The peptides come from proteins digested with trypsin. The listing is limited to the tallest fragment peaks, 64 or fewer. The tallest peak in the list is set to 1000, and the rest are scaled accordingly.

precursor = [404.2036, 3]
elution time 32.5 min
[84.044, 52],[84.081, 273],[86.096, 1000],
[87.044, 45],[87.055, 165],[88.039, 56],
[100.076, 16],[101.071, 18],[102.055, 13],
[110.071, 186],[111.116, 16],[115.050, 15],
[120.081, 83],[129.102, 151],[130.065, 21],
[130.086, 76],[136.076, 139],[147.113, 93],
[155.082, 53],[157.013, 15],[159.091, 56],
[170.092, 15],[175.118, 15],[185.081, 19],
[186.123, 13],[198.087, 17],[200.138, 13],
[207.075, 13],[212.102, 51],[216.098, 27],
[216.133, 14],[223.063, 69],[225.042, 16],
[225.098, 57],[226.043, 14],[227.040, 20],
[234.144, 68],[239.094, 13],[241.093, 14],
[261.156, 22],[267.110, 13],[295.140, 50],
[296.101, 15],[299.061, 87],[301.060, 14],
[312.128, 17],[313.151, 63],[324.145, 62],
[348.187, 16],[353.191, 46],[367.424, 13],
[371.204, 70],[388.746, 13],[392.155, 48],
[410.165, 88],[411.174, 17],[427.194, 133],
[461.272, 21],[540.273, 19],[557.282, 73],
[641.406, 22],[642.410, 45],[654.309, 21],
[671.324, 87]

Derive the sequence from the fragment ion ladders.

Precursor m/z 404.2036, charge 3+, neutral mass 1209.589 Da.

Beginning at water plus a proton (19.018), read the y ions from the C-terminus:
y1 147.113: +128.095 = K
y2 234.144: +87.031 = S
y3 371.204: +137.060 = H
y4 557.282: +186.078 = W
y5 671.324: +114.042 = N
MH+ minus the last y ion: 539.27 = an unread stretch

From the N-terminus, the b series, with one proton (1.007) as its origin:
b2 155.082: +154.075 = a gap consistent with G + P
b3 212.102: +57.020 = G
b4 313.151: +101.049 = T
b5 427.194: +114.043 = N
b6 540.273: +113.079 = L/I

Together the steps give (154.075 Da)GTNLNWHSK, with each open stretch written as its mass. L = Leu or Ile.

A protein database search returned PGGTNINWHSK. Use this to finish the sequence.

- PG: calculated 154.074, observed 154.075
The whole peptide comes to 1209.589 Da, against 1209.589 measured.

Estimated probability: 99%
Peaks accounted for:
84.081 Imm-K-NH3
86.096 Imm-L/I
87.055 Imm-N
110.071 Imm-H
115.050 internal GG
129.102 y1-H2O
130.086 y1-NH3
147.113 y1
155.082 b2
159.091 Imm-W
198.087 internal TN-H2O
212.102 b3
216.098 internal TN
216.133 y2-H2O
225.098 internal HS
234.144 y2
295.140 b4-H2O
313.151 b4
324.145 internal WH
353.191 y3-H2O
371.204 y3
410.165 b5-NH3
411.174 internal WHS
427.194 b5
540.273 b6
557.282 y4
671.324 y5